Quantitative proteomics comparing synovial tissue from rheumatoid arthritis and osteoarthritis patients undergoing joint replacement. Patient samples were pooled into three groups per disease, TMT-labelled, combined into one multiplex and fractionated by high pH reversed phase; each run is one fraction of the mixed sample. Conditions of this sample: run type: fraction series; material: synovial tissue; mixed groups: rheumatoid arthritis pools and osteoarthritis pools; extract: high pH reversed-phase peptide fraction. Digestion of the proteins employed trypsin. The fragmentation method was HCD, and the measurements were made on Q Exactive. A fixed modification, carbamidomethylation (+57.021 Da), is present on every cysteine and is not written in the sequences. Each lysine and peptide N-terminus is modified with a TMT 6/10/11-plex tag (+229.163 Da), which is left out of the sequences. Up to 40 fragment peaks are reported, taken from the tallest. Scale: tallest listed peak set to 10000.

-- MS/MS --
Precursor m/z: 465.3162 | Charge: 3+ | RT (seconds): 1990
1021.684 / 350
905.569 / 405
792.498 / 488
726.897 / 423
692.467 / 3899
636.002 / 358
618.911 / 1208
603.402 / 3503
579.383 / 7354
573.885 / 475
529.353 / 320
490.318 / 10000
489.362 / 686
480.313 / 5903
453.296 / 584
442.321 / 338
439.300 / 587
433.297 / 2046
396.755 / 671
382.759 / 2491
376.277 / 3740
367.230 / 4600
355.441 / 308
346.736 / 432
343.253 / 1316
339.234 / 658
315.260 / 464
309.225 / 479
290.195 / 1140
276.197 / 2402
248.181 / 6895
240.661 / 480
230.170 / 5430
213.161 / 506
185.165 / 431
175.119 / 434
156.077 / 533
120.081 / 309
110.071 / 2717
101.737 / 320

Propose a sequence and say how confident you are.
HLVLVLGGK
Reliability: firm

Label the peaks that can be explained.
{"376.277": "y1", "433.297": "y2", "490.318": "y3", "603.402": "y4", "367.230": "b1", "480.313": "b2", "240.661": "b2 2+", "579.383": "b3", "290.195": "b3 2+", "692.467": "b4", "346.736": "b4 2+", "339.234": "a1", "185.165": "internal LV-CO", "213.161": "internal LV", "110.071": "imm. H", "230.170": "intact tag"}

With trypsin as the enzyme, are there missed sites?
Zero.

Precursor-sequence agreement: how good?
theoretical_mz=465.3147; error=+3.2 ppm.

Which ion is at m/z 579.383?
That's b3 at m/z 579.383, in other words the first 3 residues (HLV), charge 1+.

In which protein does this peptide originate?
Collagen alpha-3(VI) chain (COL6A3, P12111), residues 1543 to 1551.